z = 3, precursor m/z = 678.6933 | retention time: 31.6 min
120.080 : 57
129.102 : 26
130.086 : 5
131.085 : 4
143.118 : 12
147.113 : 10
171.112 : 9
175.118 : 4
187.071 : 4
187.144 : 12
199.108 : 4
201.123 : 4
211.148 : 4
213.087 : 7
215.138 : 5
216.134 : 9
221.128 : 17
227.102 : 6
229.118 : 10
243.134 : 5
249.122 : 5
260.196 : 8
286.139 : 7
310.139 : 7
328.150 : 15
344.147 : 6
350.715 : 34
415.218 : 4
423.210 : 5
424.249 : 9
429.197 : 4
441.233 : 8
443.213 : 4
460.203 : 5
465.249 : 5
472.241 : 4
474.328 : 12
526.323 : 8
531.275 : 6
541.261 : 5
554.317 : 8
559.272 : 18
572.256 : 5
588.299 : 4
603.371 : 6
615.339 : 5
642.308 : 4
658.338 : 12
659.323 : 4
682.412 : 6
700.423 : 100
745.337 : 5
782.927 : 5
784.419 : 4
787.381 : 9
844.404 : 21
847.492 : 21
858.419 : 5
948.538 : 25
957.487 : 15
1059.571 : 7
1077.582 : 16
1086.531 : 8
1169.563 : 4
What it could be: {"SKEDVVEGLETFPETLLK": 0.99}
Modified residues: none
Chemical formula: C91H148N20O32
Error: +0.6 ppm
Share of listed intensity explained: 88%
Neutral mass: 2033.058 Da
Order taken from the database: S1-K2, E3-D4
Peak labels: y6 = 700.423 | imm F = 120.080 | y6(2+) = 350.715 | y1-H2O = 129.102 | y8 = 948.538 | y7 = 847.492 | b8 = 844.404 | b5 = 559.272 | internal-TF-CO = 221.128 | y9 = 1077.582 | b3-NH3 = 328.150 | b9 = 957.487 | internal-GL-CO = 143.118 | y4 = 474.328 | y3(2+) = 187.144 | b6 = 658.338 | internal-VE = 229.118 | y1 = 147.113 | b2 = 216.134 | internal-GL = 171.112 | b7 = 787.381 | y7(2+) = 424.249 | internal-PETL = 441.233 | internal-PETLL = 554.317 | b10 = 1086.531 | y2 = 260.196 | internal-VEG = 286.139 | y9-H2O = 1059.571 | y5 = 603.371 | a5 = 531.275 | y6-H2O = 682.412 | internal-PE = 227.102 | internal-EDV = 344.147 | internal-TL = 215.138 | b4 = 460.203 | y1-NH3 = 130.086 | b5-H2O = 541.261 | internal-LE = 243.134 | internal-TF = 249.122 | y11-H2O(2+) = 615.339 | internal-EDVV = 443.213 | internal-VE-CO = 201.123 | internal-EGLE = 429.197 | internal-KEDV = 472.241 | b2-NH3 = 199.108 | internal-EG = 187.071 | b11-H2O = 1169.563

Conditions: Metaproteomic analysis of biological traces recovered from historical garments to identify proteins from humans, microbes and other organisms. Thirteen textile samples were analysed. Recorded for this sample: material: biological traces on historical clothing; extract: SDS-PAGE single band, trypsin digest. Cleaved with trypsin. The mass spectrometer was Orbitrap Astral.